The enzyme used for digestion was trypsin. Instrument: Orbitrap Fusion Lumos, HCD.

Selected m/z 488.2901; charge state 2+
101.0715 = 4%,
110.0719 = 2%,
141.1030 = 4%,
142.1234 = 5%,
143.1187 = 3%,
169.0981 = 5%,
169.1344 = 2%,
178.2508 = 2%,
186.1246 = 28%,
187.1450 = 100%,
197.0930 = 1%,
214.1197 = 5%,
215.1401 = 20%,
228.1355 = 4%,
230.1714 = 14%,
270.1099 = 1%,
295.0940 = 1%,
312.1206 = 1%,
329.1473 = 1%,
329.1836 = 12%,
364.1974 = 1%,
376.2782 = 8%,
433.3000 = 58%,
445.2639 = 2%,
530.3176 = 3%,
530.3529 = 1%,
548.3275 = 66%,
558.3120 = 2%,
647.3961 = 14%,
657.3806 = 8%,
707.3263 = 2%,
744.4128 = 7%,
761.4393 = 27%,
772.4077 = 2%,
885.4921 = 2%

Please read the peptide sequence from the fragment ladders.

Charge 2+ and m/z 488.2901 put the neutral mass of the precursor at 974.566 Da.

From a start of water plus a proton (19.018), the y ions read from the C-terminal end:
y1 376.2782: +357.2604 = K(+229.16)
y2 433.3000: +57.0218 = G
y3 548.3275: +115.0275 = D
y4 647.3961: +99.0686 = V
y5 761.4393: +114.0432 = N
Between the last y ion and the whole peptide (MH+): 214.13 = a gap that fits L/I + T (order open)

The b series is read from the N-terminus and starts from a proton (1.007):
b2 215.1401: +214.1328 = a gap that fits L/I + T (order open)
b3 329.1836: +114.0435 = N

That gives <214.1328>NVDGK(+229.16); these steps do not settle the rest.

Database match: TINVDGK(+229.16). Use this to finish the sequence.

214.1328 = TI (calculated 214.132)
Calculated mass 974.560 Da; observed 974.566 Da.

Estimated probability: 98%
Labelled peaks: 186.1246 NV-CO internal, 187.1450 a2, 214.1197 NV internal, 215.1401 b2, 228.1355 IN internal, 230.1714 cleaved tag, 329.1473 NVD internal, 329.1836 b3, 376.2782 y1, 433.3000 y2, 530.3176 y3-H2O, 548.3275 y3, 647.3961 y4, 744.4128 y5-NH3, 761.4393 y5